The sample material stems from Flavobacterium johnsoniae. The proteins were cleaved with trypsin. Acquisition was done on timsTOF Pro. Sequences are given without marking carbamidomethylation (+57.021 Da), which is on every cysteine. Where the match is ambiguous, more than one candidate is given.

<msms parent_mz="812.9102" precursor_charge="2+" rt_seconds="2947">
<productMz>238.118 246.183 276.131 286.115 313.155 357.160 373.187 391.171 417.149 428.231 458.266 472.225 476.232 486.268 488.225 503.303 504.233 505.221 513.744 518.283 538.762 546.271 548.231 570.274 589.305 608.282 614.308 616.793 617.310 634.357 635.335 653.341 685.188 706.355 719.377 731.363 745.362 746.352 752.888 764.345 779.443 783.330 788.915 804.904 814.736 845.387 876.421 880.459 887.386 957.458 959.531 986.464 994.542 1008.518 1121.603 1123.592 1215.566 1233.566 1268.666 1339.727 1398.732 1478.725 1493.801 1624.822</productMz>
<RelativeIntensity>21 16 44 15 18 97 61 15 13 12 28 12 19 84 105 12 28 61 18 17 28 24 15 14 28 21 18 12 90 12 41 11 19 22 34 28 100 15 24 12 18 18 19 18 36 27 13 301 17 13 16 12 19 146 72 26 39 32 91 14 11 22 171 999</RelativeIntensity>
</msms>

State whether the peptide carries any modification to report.
No, none to report.

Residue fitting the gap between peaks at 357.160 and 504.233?
Taking the difference yields 147.073, in agreement with phenylalanine (F), residue mass 147.068.

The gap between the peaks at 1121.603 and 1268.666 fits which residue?
The gap is 147.063, which matches phenylalanine (F), residue mass 147.068.

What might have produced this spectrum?
1. MPGAFIQPNFEFVK (confident, 99%)

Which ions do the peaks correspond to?
mz,ion
246.183,y2+
357.160,b4+
373.187,int. PGAF
476.232,a5+
504.233,b5+
617.310,b6+
745.362,b7+
880.459,y7+
1008.518,y8+
1121.603,y9+
1215.566,b11-NH3+
1268.666,y10+
1339.727,y11+
1478.725,b13+
1493.801,y13+
1624.822,prec+

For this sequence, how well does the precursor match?
The calculated m/z equals 812.9132; accordingly, the error equals -3.7 ppm.

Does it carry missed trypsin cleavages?
None present.

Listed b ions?
b4, b5, b6, b7 and b13.

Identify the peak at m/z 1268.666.
Identity of m/z 1268.666: y10+ - the last 10 residues (FIQPNFEFVK), charge 1+.